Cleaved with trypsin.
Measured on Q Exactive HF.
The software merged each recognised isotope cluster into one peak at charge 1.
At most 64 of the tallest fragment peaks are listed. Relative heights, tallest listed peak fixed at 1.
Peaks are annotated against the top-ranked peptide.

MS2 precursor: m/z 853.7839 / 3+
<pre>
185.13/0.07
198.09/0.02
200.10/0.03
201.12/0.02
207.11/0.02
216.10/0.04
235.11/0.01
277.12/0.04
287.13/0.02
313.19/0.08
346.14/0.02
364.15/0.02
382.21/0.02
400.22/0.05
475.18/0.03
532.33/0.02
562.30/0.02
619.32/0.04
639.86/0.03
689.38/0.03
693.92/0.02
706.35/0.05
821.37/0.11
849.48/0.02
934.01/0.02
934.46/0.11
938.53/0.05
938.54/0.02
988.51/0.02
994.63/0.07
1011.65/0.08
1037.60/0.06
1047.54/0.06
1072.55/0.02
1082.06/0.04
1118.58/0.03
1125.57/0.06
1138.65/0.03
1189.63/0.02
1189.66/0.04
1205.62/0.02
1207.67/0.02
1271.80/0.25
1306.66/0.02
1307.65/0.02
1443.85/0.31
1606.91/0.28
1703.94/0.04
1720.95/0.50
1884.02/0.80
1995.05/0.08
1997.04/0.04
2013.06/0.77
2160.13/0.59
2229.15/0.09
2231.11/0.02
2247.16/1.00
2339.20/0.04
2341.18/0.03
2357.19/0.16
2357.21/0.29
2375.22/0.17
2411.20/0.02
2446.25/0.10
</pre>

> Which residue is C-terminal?
Arginine, written R.

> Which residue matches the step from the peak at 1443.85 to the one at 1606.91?
With a residue mass of 163.06, tyrosine (Y) matches the gap of 163.06.

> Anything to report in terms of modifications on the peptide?
None to report.

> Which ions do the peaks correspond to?
185.13: b2
198.09: int. QS-H2O
200.10: int. AQ
207.11: int. SF-CO
216.10: int. QS
235.11: int. SF
277.12: int. FE
287.13: int. AQS
313.19: b3
346.14: int. SFE-H2O
364.15: int. SFE
382.21: b4-H2O
400.22: b4
532.33: y4
693.92: y11++
994.63: y8-NH3
1011.65: y8
1271.80: y10
1443.85: y12
1606.91: y13
1703.94: y14-NH3
1720.95: y14
1884.02: y15
1995.05: y16-H2O
2013.06: y16
2160.13: y17
2229.15: y18-H2O
2247.16: y18
2357.21: y19-H2O
2375.22: y19
2446.25: y20

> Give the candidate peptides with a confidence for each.
LAQSFEYNYGDFIPILRPFLR
Conf.: secure, 99%

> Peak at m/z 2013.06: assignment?
m/z 2013.06, ion y16, the last 16 residues (EYNYGDFIPILRPFLR), charge 1+.

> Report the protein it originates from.
Trans-cinnamate 4-monooxygenase (CYP73A5, P92994), residues 216 to 236; number of other genes with the same peptide: 3.